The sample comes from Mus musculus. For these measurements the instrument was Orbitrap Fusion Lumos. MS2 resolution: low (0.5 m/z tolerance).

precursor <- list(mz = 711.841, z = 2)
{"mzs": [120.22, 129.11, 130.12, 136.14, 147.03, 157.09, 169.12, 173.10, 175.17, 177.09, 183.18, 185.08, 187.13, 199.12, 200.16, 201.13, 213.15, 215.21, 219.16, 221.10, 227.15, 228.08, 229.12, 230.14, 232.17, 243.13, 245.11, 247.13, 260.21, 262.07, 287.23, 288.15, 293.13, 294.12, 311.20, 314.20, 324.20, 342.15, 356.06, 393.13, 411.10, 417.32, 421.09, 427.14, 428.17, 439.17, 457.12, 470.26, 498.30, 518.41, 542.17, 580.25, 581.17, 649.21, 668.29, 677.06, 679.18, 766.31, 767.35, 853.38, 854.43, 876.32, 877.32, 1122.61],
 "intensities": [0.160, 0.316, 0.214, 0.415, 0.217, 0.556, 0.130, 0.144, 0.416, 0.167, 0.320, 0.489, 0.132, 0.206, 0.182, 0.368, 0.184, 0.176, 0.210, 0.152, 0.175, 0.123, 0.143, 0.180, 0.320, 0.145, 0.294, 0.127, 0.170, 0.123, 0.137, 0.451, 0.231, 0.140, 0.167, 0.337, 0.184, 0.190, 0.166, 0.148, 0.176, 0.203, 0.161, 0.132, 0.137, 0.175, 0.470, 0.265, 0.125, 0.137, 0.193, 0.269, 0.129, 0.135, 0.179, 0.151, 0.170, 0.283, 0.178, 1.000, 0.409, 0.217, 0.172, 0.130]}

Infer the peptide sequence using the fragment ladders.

The uncharged mass of the precursor at m/z 711.841 (2+) is 1421.667 Da.

Stepping through the y ions from the C-terminus, beginning from water plus a proton (19.018):
y1 175.17: +156.15 = R
y2 288.15: +112.98 = L/I
y3 417.32: +129.17 = E
y4 580.25: +162.93 = Y
y5 679.18: +98.93 = V
y6 766.31: +87.13 = S
y7 853.38: +87.07 = S
Remainder from the last y ion to MH+: 569.29 = unidentified residues

The b-ion series, read from the N-terminus, with a start of 1.007 (one proton):
b2 213.15: +212.14 = maybe D + P, or L/I + V; order not shown
b3 342.15: +129.00 = E
b4 457.12: +114.97 = D

Between the cleavages of b 457.12 and y 853.38, by the precursor mass: 113.18 = L/I

These steps get as far as {212.14}EDLSSVYELR, leaving the gaps open. L stands for leucine or isoleucine, which have the same mass.

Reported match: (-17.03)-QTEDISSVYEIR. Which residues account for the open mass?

The gap of 212.14 is (-17.03)-QT, calculated 212.080.
Total: 1421.667 Da calculated, 1421.667 Da from the precursor.

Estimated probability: 0.99
Matched peaks: 175.17 y1 | 288.15 y2 | 417.32 y3 | 580.25 y4 | 679.18 y5 | 766.31 y6 | 853.38 y7 | 427.14 y7 2+ | 213.15 b2 | 342.15 b3 | 457.12 b4 | 157.09 y1-H2O | 439.17 b4-H2O | 185.08 a2 | 314.20 a3 | 542.17 a5 | 136.14 imm(Y) | 581.17 y4 isotope | 767.35 y6 isotope | 854.43 y7 isotope